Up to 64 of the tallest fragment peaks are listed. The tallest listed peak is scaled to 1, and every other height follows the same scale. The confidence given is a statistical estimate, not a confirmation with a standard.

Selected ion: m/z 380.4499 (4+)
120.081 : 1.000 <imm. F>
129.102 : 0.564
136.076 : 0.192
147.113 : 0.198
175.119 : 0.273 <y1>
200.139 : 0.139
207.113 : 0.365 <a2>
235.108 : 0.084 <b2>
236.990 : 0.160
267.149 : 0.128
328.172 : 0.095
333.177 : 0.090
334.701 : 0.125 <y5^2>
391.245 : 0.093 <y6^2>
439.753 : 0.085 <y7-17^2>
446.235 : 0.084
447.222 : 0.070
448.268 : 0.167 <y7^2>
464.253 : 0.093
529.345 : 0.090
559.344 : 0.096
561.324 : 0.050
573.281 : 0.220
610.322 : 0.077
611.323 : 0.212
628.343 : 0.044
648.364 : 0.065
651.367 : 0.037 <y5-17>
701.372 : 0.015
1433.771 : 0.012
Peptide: SFTNSSNLTVHRR, fairly high
Modified residues: none | Monoisotopic mass: 1517.7699 Da | Error: +0.4 ppm | Bond coverage: 5 of 12 | Protein match: Zinc finger protein 296 (Znf296, E9Q6W4) | Location: 368-380 | Species: Mus musculus | Neutral mass: 1517.770 Da

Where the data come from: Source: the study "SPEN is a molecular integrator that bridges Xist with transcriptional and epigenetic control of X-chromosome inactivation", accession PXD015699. The biological material was derived from Mus musculus. Sample details: material: nuclear extract; extract: GFP-trap immunoprecipitate. Peptides were generated by digestion with trypsin. Fragment spectra were generated by HCD and measured on Q Exactive HF-X.